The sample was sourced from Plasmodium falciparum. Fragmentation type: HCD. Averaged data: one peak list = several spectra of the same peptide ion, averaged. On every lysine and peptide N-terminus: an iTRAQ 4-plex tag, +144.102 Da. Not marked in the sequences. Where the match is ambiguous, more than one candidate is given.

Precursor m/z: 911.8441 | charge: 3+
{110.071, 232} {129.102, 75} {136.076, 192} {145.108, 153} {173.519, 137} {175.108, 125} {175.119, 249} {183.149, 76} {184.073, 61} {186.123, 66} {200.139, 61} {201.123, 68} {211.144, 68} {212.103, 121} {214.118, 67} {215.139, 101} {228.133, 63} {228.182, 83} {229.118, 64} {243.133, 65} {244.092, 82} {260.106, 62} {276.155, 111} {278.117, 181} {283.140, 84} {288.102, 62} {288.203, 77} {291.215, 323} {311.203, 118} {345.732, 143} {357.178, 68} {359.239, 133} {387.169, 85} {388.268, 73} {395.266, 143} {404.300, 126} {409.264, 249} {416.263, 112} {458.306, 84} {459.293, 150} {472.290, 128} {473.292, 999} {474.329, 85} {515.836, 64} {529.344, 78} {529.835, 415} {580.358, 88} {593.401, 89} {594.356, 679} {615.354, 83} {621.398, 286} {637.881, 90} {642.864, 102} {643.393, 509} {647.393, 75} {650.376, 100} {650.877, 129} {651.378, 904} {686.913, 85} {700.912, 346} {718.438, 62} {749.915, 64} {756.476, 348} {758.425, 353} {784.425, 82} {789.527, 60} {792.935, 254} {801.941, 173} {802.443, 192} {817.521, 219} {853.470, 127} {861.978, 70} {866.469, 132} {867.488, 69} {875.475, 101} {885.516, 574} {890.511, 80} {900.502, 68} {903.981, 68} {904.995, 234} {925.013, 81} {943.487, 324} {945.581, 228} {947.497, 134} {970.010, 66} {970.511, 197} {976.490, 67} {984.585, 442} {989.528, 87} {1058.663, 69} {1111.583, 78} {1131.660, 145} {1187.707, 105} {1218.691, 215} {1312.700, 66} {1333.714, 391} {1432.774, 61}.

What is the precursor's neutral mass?
Using (m/z − 1.00728) × 3, the mass is 2732.510 Da.

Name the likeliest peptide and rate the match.
#1 GKFPVQLENVDSFVELGQVALR: very high, 99%

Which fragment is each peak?
175.12 (y1 +R), 288.20 (y2 +L), 359.24 (y3 +A), 458.31 (y4 +V), 643.39 (y6 +GQ), 756.48 (y7 +L), 885.52 (y8 +E), 984.59 (y9 +V), 1131.66 (y10 +F), 1218.69 (y11 +S), 1333.71 (y12 +D), 1432.77 (y13 +V), 474.33 (b2 +GK), 621.40 (b3 +F), 311.20 (b3^2), 817.52 (b5 +PV), 409.26 (b5^2), 945.58 (b6 +Q), 473.29 (b6^2), 1058.66 (b7 +L), 529.84 (b7^2), 1187.71 (b8 +E), 594.36 (b8^2), 651.38 (b9^2 +N), 700.91 (b10^2 +V), 758.43 (b11^2 +D), 801.94 (b12^2 +S), 875.48 (b13^2 +F), 925.01 (b14^2 +V), 989.53 (b15^2 +E), 642.86 (b9-NH3^2), 749.92 (b11-NH3^2), 792.94 (b12-H2O^2), 866.47 (b13-H2O^2), 593.40 (a3), 789.53 (a5), 186.12 (internal NV-CO), 200.14 (internal VQ-CO), 201.12 (internal VE-CO), 214.12 (internal NV), 215.14 (internal LE-CO), 228.13 (internal VQ), 229.12 (internal VE), 243.13 (internal LE), 244.09 (internal EN), 357.18 (internal LEN), 145.11 (whole tag), 802.44 (b12^2 isotope)

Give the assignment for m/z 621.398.
m/z 621.398, ion b3, the first 3 residues (GKF), charge 1+.

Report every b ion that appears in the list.
b2, b3, b5, b6, b7, b8, b9, b10, b11, b12, b13, b14 and b15.